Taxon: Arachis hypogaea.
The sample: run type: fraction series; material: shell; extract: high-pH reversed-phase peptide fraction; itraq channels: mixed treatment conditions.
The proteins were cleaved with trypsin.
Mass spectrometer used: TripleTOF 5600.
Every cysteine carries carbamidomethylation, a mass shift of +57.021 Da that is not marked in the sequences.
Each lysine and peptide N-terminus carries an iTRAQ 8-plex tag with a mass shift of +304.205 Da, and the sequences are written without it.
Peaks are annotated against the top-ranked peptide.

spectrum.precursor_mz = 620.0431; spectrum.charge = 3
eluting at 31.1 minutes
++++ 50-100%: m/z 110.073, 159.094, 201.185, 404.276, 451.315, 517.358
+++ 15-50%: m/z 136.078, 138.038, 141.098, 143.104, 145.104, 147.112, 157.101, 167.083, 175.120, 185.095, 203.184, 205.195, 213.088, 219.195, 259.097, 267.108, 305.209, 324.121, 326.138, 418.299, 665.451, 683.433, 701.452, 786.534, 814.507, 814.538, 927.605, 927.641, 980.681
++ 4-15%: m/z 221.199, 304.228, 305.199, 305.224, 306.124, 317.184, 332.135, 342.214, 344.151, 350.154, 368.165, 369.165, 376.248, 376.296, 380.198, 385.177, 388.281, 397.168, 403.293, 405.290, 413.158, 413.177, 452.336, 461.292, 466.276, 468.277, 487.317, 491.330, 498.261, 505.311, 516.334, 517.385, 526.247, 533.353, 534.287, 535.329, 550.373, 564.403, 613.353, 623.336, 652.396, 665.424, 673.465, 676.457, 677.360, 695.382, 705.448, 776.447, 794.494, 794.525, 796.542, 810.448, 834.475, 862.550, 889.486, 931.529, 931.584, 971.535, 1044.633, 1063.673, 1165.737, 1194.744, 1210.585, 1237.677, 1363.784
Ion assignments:
m/z 110.07: imm H
m/z 404.28: b1
m/z 451.32: y1
m/z 466.28: y5++
m/z 517.36: b2
m/z 564.40: y2
m/z 665.45: y3
m/z 677.36: PSIIHE internal
m/z 683.43: b4-H2O
m/z 701.45: b4
m/z 786.53: a5
m/z 794.49: y4
m/z 814.54: b5
m/z 927.61: b6
m/z 1044.63: y6
Peptide candidates:
- VLPSIIHETLK 99%
Elemental formula: C72[13C]14H148N20[15N]2O22
Theoretical neutral mass: 1857.1549 Da
Precursor error: -25.5 ppm
Matched intensity: 31%
Precursor neutral mass: 1857.107 Da
Order taken from the database: P3-S4